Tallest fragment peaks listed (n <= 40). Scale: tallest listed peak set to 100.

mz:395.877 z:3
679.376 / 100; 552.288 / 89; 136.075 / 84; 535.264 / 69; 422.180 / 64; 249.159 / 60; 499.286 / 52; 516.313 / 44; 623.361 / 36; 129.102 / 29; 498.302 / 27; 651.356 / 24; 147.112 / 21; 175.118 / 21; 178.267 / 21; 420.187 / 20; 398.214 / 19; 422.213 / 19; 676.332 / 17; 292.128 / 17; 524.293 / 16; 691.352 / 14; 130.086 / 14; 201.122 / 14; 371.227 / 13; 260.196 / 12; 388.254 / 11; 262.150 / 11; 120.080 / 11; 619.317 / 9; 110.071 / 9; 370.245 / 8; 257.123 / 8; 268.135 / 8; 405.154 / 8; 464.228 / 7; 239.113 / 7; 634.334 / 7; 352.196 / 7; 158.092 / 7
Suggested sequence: GRPSPGVLC(cam)SR (0.99)
Formula: C48H84N18O15S; Calculated monoisotopic mass: 1184.6084 Da; Matched intensity: 38%; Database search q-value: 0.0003; Protein: Intercellular adhesion molecule 5 (ICAM5, A0A0A0MUU6); Protein positions: 694-704; Neutral mass: 1184.609 Da; Order not fixed by the main ion series: G1-S4
Explained peaks: y1-NH3 = 158.092, y1 = 175.118, y2 = 262.150, y4(2+) = 268.135, b4 = 398.214, y3-NH3 = 405.154, y3 = 422.180, a6 = 524.293, y4 = 535.264, b6 = 552.288, a7 = 623.361, y5 = 634.334, b7 = 651.356, y6 = 691.352

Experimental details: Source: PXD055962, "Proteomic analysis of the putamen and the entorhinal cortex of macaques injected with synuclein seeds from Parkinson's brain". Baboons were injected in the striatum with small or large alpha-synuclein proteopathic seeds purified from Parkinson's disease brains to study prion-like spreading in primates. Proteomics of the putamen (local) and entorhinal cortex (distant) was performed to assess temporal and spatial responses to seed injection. Putamen and entorhinal cortex patches lysed in RIPA; 5 µg protein short SDS-PAGE, in-gel trypsin digestion, peptide extraction; label-free LC-MS/MS on Orbitrap Fusion Lumos. Sample details: organism: Papio (baboon). Digestion enzyme: trypsin. Fragmentation by HCD; spectra measured on Orbitrap Fusion Lumos.